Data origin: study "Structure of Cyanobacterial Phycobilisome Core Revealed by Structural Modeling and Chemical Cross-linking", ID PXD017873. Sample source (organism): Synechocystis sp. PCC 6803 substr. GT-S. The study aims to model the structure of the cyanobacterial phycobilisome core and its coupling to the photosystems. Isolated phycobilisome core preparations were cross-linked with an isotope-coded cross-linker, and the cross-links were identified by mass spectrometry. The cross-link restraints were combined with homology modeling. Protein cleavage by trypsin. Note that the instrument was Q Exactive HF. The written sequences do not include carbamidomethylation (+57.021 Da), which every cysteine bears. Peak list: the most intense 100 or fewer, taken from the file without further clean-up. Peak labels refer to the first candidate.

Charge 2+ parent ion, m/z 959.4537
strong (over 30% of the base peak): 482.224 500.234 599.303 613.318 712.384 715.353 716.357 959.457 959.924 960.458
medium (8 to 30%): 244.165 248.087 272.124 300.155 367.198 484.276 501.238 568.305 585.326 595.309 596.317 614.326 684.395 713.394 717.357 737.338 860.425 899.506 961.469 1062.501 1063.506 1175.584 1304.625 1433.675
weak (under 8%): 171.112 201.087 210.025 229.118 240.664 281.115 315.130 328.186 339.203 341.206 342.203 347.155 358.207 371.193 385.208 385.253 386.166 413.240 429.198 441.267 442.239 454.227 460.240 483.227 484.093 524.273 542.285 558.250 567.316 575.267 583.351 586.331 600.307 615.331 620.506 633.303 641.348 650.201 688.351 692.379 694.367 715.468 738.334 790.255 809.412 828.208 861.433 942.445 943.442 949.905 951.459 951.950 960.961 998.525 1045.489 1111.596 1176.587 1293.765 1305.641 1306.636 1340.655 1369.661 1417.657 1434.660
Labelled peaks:
171.112	b2
244.165	y2
300.155	b3
358.207	y3
633.303	y5
860.425	y7
861.433	y7 isotope
959.457	prec++
1062.501	y8
1063.506	y8 isotope
1175.584	y9
1176.587	y9 isotope
1304.625	y10
1433.675	y11
Sequence: VAENAEELW(+15.99)NLM(+15.99)QNPK [low, 40%]
Precursor neutral mass: 1916.893 Da